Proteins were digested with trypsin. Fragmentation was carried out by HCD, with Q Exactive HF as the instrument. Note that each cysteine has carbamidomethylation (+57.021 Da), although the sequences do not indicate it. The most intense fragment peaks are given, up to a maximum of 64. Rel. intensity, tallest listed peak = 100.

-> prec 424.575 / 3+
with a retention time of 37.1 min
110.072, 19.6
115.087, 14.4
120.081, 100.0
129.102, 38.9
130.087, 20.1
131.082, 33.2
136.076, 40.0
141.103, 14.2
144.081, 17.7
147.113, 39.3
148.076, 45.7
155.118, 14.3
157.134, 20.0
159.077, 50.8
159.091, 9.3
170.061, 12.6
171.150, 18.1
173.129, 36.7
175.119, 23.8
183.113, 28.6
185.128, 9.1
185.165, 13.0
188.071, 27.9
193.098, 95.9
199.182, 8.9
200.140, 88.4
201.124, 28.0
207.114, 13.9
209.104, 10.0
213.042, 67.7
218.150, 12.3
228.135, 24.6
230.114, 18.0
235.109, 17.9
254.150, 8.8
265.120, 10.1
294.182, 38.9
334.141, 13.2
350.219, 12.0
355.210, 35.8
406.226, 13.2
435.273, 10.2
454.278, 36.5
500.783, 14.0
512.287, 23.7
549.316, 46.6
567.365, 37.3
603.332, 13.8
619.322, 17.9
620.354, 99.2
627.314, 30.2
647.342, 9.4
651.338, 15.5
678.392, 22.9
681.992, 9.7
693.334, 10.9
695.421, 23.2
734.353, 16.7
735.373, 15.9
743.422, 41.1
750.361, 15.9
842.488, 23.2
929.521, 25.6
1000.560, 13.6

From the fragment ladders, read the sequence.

For precursor m/z 424.575 and charge 3+: neutral mass 1270.703 Da.

y ladder, read from the C-terminal end, beginning with water plus a proton (19.018):
y1 147.113: +128.095 = K
y2 218.150: +71.037 = A
y3 355.210: +137.060 = H
y4 454.278: +99.068 = V
y5 567.365: +113.087 = L/I
y6 695.421: +128.056 = Q
y7 842.488: +147.067 = F
y8 929.521: +87.033 = S
y9 1000.560: +71.039 = A
From the final y ion to the full peptide (MH+): 271.15 = an open gap

These steps get as far as [271.15 Da]ASFQLVHAK, leaving the gaps open. Read L as L or I.

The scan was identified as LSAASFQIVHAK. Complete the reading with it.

271.15 Da is LSA, whose residues add up to 271.153.
The peptide's calculated mass is 1270.703 Da.

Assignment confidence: near certain, 99%
Peak identities:
120.081,Imm-F
200.140,y2-H2O
147.113,y1
129.102,y1-H2O
567.365,y5
173.129,a2
454.278,y4
355.210,y3
183.113,b2-H2O
201.124,b2
929.521,y8
695.421,y6
842.488,y7
678.392,y6-NH3
130.087,y1-NH3
110.072,Imm-H
230.114,int(SAA)
500.783,y9²⁺
1000.560,y9
218.150,y2
350.219,int(IVH)
254.150,b3-H2O